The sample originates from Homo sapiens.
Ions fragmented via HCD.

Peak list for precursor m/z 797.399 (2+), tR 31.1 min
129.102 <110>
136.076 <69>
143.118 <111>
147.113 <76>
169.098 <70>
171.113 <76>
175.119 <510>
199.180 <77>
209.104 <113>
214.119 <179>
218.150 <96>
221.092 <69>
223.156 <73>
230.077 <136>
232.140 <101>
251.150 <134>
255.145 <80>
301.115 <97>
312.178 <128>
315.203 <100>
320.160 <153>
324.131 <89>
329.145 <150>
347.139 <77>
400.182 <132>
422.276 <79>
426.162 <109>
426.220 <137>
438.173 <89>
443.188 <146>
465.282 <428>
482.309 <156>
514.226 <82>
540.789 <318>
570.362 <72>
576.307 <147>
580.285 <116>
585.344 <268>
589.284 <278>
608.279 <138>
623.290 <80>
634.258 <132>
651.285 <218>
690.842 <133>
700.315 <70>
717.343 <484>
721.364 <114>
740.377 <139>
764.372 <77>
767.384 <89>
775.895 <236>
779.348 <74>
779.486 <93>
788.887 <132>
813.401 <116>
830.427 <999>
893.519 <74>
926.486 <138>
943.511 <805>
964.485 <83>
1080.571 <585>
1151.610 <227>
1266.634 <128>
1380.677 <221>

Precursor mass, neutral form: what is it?
By the relation M = (m/z − 1.00728) × 2, M is 1592.783 Da.

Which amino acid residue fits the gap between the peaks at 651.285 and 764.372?
Spacing 113.087 -> leucine or isoleucine (L/I), residue mass 113.084.

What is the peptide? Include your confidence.
* (+43.01)-AVNDAHLLQYNHR, secure

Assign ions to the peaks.
Imm-Y = 136.076; y1 = 175.119; int(AH) = 209.104; b2 = 214.119; int(HL-28) = 223.156; int(ND) = 230.077; int(HL) = 251.150; int(NDA) = 301.115; y2 = 312.178; int(DAH) = 324.131; int(VND) = 329.145; int(VNDA) = 400.182; b4-17 = 426.162; y3 = 426.220; int(NDAH) = 438.173; b4 = 443.188; b5 = 514.226; y8^2 = 540.789; y9^2 = 576.307; y4 = 589.284; a6 = 623.290; b6-17 = 634.258; b6 = 651.285; y11^2 = 690.842; y5-17 = 700.315; y5 = 717.343; y12^2 = 740.377; b7 = 764.372; prec-17^2 = 788.887; y6-17 = 813.401; y6 = 830.427; y7-17 = 926.486; y7 = 943.511; y8 = 1080.571; y9 = 1151.610; y10 = 1266.634; y11 = 1380.677